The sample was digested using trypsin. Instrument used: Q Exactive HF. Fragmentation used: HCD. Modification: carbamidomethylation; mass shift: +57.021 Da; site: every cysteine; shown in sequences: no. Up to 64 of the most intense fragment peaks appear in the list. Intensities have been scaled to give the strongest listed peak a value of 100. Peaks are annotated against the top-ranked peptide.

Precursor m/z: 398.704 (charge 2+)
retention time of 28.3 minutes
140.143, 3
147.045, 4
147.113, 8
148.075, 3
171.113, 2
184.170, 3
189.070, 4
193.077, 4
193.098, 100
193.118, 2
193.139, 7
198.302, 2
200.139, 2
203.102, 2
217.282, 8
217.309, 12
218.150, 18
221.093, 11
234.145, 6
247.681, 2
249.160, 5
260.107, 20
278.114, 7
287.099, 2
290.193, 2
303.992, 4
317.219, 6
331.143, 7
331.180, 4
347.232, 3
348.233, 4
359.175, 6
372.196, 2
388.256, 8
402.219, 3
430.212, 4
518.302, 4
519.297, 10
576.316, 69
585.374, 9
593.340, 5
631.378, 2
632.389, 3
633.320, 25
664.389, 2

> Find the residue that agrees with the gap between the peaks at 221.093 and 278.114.
The separation is 57.021, consistent with glycine (G) at residue mass 57.021.

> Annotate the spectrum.
y1 +K 147.113, y2 +A 218.150, y3 +V 317.219, y4 +A 388.256, y5 +M 519.297, y6 +G 576.316, b2 +GY 221.093, b3 +G 278.114, y2-H2O 200.139, a2 193.098, internal-AV 171.113, internal-GM 189.070, internal-GMA 260.107, internal-GMAV 359.175

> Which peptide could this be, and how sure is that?
GYGMAVAK
P(correct): 99%
Competing matches: -

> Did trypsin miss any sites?
Missed cleavages: none.

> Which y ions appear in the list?
y1, y2, y3, y4, y5 and y6.

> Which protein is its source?
Transketolase (tkta, E7F8S4), residues 321 to 328.